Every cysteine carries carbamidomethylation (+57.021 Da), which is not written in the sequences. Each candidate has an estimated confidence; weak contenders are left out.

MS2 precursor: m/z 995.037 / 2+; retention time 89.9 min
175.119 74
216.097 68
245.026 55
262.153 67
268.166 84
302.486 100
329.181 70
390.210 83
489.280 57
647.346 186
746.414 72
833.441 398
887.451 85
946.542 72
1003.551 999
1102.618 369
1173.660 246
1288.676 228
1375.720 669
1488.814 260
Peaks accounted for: y(1) (175.119); y(2) (262.153); y(3) (390.210); y(4) (489.280); y(6) (647.346); y(7) (746.414); y(8) (833.441); y(9) (946.542); y(10) (1003.551); y(11) (1102.618); y(12) (1173.660); y(13) (1288.676); y(14) (1375.720); y(15) (1488.814); b(9) (887.451); b(3)-18 (268.166); internal-SQ (216.097); internal-LSQ (329.181)
Hits:
1. ATLSQLSDAVGLSVSAVQSR [secure]
Elemental formula: C83H145N25O31
Theoretical neutral mass: 1988.0538 Da
Intensity explained: 96%
Bond coverage: 14 of 19
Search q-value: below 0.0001
Source protein: Lrp/AsnC family transcriptional regulator (NMQ05_14955, A0ACD4B4T7)
Observed mass: 1988.059 Da

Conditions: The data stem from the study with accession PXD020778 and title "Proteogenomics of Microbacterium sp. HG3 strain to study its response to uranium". The biological material was derived from Microbacterium sp. The study examines the proteome of Microbacterium sp. HG3 exposed to 10 µM uranyl nitrate compared with unexposed control cultures. Samples were taken 30 min, 4 h and 24 h after exposure, and spectra were searched against a protein database derived from the strain's complete genome. Sample details: strain: HG3. Peptides were generated by digestion with trypsin. Spectrometer: Q Exactive HF.